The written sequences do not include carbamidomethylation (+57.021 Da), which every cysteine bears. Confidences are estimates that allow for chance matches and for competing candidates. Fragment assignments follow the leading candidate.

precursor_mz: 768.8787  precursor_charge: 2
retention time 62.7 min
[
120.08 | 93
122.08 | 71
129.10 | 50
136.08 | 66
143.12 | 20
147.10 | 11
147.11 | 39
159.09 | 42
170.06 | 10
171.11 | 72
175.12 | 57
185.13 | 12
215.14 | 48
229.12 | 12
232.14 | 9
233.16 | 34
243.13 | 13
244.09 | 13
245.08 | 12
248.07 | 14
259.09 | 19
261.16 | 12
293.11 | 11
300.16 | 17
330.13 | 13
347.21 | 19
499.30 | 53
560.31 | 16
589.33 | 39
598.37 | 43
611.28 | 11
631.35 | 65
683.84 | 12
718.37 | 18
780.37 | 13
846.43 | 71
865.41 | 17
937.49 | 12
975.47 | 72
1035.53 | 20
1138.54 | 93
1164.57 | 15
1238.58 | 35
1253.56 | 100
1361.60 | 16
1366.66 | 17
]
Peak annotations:
175.12 y(1)+
347.21 y(3)+
589.33 y(5)+
718.37 y(6)+
846.43 y(7)+
975.47 y(8)+
1138.54 y(9)+
1253.56 y(10)+
1366.66 y(11)+
171.11 b(2)+
143.12 a(2)+
185.13 internal AL
215.14 internal EI-CO
229.12 internal LD
243.13 internal EI
293.11 internal YE
300.16 internal ALD
136.08 imm. Y
Proposed peptides:
1. VALDYEQEIETAR: 50%
2. VALDYEQELETAR: 50%
I/L variants: identical fragment masses.
Observed mass: 1535.743 Da

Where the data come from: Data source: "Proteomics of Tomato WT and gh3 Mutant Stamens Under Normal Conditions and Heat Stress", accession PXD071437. Derived from Solanum lycopersicum. Conditions of this sample: strain: Micro-Tom; material: stamens from 10 mm floral buds. The sample was digested using trypsin. Measured on Q Exactive.